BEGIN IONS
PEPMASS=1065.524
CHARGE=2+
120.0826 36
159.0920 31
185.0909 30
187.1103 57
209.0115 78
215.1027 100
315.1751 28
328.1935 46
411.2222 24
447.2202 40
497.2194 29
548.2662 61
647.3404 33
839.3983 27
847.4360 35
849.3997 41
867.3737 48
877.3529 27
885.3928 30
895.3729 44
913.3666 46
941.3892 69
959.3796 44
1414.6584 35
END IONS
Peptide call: DVLTTWGDTFFSIVTGGEGK
Match confidence: good, 90%
Chemical formula: C97H144N22O32; Calculated monoisotopic mass: 2129.0317 Da; Intensity explained: 43%; Bonds covered: 6 of 19; Observed mass: 2129.033 Da; Order not shown by the fragments: D1-V2, L3-W6, G7-F11, S12-I13, G16-K20
Fragment annotation: 215.1027 = b2; 548.2662 = y6; 187.1103 = a2; 447.2202 = y5; 120.0826 = imm(F); 1414.6584 = y14; 847.4360 = y9; 647.3404 = y7; 159.0920 = imm(W); 411.2222 = b4-H2O

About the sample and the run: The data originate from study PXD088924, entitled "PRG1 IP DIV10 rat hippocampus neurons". Species of origin: Rattus norvegicus. Experimental condition: material: primary hippocampal neurons, immunoprecipitate; time: 10 days in vitro. Proteins were cut into peptides with trypsin. Measurements were performed with Q Exactive HF-X as the instrument. Fragment m/z values are singly charged equivalents where a charge could be assigned, and as recorded otherwise.